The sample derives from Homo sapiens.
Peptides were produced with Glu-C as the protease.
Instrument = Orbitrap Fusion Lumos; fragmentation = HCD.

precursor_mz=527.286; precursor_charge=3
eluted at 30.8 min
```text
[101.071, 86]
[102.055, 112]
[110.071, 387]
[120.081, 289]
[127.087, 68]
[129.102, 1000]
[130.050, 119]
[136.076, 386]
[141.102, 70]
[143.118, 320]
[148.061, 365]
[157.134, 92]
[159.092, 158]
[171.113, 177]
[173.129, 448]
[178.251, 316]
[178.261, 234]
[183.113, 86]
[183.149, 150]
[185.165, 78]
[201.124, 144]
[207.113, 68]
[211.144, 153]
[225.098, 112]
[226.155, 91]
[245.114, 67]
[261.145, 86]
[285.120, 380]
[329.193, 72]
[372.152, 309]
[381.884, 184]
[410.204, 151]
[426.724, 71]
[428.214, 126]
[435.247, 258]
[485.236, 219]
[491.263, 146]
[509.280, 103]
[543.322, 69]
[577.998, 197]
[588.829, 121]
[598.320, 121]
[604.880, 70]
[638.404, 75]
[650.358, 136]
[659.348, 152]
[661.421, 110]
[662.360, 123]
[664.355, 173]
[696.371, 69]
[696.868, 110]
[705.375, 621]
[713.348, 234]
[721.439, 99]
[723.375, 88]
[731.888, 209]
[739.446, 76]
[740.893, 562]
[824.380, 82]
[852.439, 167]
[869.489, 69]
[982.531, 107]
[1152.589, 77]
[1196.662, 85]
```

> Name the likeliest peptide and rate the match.
VATRPLTQDLLSHE
Match confidence: 0.99

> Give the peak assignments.
101.071 Q immonium
102.055 E immonium
110.071 H immonium
130.050 y1-H2O
143.118 a2
148.061 y1
171.113 b2
173.129 internal-LS-CO
183.113 internal-LS-H2O
183.149 internal-PL-CO
201.124 internal-LS
211.144 internal-PL
225.098 internal-SH
285.120 y2
329.193 internal-ATR
372.152 y3
485.236 y4
598.320 y5
638.404 b6
696.371 y12-H2O^2+
696.868 y12-NH3^2+
705.375 y12^2+
713.348 y6
721.439 b7-H2O
731.888 y13-H2O^2+
739.446 b7
740.893 y13^2+
824.380 y7-NH3
982.531 b9
1152.589 y10

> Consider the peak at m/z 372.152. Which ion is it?
m/z 372.152 is identified as y3, representing the last 3 residues (SHE), charge 1+.

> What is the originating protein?
Villin-1 (VIL1, P09327), residues 270 to 283.

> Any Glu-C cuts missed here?
The peptide contains none.

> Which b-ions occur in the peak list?
b2, b6, b7 and b9.